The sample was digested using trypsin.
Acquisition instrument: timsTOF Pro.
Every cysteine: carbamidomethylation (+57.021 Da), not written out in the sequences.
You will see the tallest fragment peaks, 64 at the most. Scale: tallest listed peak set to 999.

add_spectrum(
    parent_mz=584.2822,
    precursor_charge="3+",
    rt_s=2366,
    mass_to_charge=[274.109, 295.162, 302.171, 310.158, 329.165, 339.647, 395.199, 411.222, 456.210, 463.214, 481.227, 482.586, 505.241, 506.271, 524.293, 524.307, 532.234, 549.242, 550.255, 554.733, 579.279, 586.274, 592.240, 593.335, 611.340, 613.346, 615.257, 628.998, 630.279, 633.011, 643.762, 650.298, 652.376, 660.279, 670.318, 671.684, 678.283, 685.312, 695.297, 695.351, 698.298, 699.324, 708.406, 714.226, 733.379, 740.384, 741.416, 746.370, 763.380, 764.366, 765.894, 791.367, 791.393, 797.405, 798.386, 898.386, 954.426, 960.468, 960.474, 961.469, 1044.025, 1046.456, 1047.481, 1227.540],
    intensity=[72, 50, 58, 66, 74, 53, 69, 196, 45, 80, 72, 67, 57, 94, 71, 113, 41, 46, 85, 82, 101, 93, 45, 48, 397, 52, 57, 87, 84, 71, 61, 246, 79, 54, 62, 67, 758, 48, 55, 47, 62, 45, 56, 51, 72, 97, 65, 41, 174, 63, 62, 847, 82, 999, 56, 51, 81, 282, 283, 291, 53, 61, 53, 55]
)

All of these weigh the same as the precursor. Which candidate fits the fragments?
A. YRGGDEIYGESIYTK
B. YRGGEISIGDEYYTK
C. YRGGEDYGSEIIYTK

Which one? A, YRGGDEIYGESIYTK. Tally of matched b and y ions: 12 for A, 2 for B and 6 for C.

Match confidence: 0.99
Marked peaks:
- 339.647: b6++
- 411.222: y3
- 524.307: y4
- 549.242: b5
- 593.335: y5-H2O
- 611.340: y5
- 660.279: b6-H2O
- 678.283: b6
- 740.384: y6
- 791.367: b7
- 797.405: y7
- 954.426: b8
- 960.468: y8
- 961.469: y8 isotope
- 1227.540: b11